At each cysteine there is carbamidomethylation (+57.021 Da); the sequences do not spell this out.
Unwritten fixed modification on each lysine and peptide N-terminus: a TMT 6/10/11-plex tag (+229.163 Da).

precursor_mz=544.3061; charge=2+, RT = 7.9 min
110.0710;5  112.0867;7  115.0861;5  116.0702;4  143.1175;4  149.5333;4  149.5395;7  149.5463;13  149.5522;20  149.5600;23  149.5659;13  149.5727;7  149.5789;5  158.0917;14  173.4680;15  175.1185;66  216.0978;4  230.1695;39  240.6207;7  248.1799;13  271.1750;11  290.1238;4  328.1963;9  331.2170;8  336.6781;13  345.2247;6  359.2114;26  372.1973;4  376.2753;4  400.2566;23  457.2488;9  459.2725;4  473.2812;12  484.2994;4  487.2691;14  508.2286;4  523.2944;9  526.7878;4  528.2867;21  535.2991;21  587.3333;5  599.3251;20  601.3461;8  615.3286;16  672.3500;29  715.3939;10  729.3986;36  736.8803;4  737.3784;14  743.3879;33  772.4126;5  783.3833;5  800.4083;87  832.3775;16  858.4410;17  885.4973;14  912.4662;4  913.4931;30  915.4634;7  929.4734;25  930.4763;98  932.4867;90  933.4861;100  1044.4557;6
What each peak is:
  175.1185 y1
  345.2247 y3
  473.2812 y5
  601.3461 y6
  729.3986 y7
  359.2114 b1
  487.2691 b2
  615.3286 b3
  672.3500 b4
  743.3879 b5
  800.4083 b6
  913.4931 b7
  158.0917 y1-NH3
  271.1750 y2-NH3
  328.1963 y3-NH3
  783.3833 b6-NH3
  331.2170 a1
  459.2725 a2
  587.3333 a3
  715.3939 a5
  772.4126 a6
  885.4973 a7
  535.2991 precursor-H2O++
  112.0867 imm R-NH3
  230.1695 cleaved tag
Top hit: EQQGAGLR - 99%
Modified residues: only the fixed ones
Formula: C42[13C]4H79N14[15N]O15
Calculated monoisotopic mass: 1086.5985 Da
Intensity explained: 44%
Backbone bonds with an ion: 7 of 7
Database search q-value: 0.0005
Protein's organism: Chaetomium thermophilum
Measured neutral mass: 1086.598 Da

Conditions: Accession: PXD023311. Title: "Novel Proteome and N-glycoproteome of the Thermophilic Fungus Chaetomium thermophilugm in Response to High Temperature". Species of origin: Thermochaetoides thermophila. Digested with trypsin. The instrument was Q Exactive Plus, and the fragmentation method was HCD.